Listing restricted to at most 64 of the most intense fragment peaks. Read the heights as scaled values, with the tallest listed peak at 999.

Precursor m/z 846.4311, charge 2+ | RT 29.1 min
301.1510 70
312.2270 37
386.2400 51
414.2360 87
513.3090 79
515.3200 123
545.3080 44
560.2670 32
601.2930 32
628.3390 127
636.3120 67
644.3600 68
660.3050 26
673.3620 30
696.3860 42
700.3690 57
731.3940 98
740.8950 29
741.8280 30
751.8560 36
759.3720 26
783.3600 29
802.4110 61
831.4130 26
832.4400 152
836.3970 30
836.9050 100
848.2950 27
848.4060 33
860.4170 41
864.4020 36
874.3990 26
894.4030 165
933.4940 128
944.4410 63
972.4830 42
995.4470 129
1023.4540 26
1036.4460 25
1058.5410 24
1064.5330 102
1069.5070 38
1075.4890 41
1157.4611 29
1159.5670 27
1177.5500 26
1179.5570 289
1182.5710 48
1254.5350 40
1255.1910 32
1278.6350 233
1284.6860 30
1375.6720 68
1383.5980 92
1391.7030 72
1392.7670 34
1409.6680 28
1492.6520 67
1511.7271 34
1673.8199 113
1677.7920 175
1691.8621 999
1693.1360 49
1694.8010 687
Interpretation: SGGVIVDMTTSEPSLAK, probability 99%
Modifications: none; Molecular formula: C71H122N18O27S; Calculated mass: 1690.8448 Da; Error: +1.7 ppm; Matched intensity: 49%; Bonds covered: 9 of 16
Annotation: 301.1510 is b4; 312.2270 is internal VIV; 386.2400 is a5; 414.2360 is b5; 513.3090 is b6; 515.3200 is y5; 628.3390 is b7; 644.3600 is y6; 731.3940 is y7; 759.3720 is b8; 832.4400 is y8; 860.4170 is b9; 933.4940 is y9; 1064.5330 is y10; 1177.5500 is b12; 1179.5570 is y11; 1278.6350 is y12; 1391.7030 is y13; 1691.8621 is p

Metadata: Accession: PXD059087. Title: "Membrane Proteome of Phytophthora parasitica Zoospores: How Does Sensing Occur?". The material is from Phytophthora nicotianae. Experimental condition: material: zoospore flagella membrane fraction; time: zoospore stage; medium: V8 liquid medium, then 2% water agar for 7 days, zoospores released in water; extract: membrane-enriched (Mem-PER), SDS-PAGE gel band in-gel tryptic digest. Protease used: trypsin. Instrument for these spectra: timsTOF Pro.